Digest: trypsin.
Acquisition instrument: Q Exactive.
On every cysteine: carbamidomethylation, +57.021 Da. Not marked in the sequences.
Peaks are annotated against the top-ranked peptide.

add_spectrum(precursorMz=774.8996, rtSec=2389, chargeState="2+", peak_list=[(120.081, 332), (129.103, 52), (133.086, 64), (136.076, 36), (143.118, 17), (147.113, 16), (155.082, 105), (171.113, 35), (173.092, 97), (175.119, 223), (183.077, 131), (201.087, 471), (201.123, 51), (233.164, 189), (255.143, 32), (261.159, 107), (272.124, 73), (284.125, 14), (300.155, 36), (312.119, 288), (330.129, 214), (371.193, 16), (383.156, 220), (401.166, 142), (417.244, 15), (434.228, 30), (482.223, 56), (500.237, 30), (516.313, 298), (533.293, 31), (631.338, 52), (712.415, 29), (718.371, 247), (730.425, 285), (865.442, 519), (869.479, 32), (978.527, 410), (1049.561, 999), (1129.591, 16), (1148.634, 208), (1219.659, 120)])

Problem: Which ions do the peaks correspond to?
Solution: imm(F) = 120.081 | int AV-CO = 143.118 | int AV = 171.113 | a_2 = 173.092 | y_1 = 175.119 | b_2-H2O = 183.077 | b_2 = 201.087 | int LF-CO = 233.164 | int LF = 261.159 | int AEA = 272.124 | int EAV = 300.155 | b_3-H2O = 312.119 | b_3 = 330.129 | int AEAV = 371.193 | b_4-H2O = 383.156 | b_4 = 401.166 | y_3 = 417.244 | b_5-H2O = 482.223 | b_5 = 500.237 | y_4 = 516.313 | y_5 = 631.338 | y_6 = 718.371 | y_7 = 865.442 | y_8 = 978.527 | y_9 = 1049.561 | y_10 = 1148.634 | y_11 = 1219.659

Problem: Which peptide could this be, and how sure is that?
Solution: EAEAVALFSDVLER
Confidence: firm
Other possibilities: none